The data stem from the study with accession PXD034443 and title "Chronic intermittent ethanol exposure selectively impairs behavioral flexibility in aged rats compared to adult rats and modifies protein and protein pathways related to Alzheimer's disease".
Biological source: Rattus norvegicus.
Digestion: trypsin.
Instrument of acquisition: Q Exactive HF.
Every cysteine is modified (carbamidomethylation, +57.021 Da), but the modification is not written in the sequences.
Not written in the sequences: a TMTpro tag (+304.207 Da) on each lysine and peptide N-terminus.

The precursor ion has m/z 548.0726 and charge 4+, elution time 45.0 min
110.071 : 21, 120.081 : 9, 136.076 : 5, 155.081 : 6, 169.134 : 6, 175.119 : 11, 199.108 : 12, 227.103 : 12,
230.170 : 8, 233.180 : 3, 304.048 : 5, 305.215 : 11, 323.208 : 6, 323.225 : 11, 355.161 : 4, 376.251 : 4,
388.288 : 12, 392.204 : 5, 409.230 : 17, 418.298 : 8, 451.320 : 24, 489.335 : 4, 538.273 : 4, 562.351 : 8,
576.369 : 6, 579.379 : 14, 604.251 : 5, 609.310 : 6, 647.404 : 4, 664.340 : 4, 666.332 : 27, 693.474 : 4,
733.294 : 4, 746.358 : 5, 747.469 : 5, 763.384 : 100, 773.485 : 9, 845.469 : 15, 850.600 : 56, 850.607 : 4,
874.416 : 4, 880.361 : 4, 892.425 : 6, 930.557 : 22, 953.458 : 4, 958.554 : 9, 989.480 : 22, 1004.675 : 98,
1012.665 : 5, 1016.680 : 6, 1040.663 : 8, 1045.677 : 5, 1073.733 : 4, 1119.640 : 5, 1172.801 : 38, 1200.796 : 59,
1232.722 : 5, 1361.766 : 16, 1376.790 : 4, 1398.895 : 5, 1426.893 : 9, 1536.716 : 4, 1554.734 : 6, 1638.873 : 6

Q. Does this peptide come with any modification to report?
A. None.

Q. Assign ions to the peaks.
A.
y1: 175.119
y3: 409.230
y4: 538.273
y5: 609.310
y6: 666.332
y7: 763.384
y8: 892.425
y9: 989.480
b1: 418.298
b2: 850.600
b4: 1004.675
b6: 1200.796
b8: 1426.893
y3-NH3: 392.204
y7-NH3: 746.358
y8-H2O: 874.416
a6: 1172.801
a8: 1398.895
internal-PG: 155.081
internal-PE-CO: 199.108
internal-PE: 227.103
internal-EPGA: 355.161
immonium H: 110.071
cleaved tag: 305.215

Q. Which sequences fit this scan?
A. LKPGPVPEPGAEPHR [secure]

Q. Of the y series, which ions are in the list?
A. y1, y3, y4, y5, y6, y7, y8 and y9.

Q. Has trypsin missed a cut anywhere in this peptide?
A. There are none.

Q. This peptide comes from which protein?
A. Protein bassoon (Bsn, O88778), residues 1822 to 1836.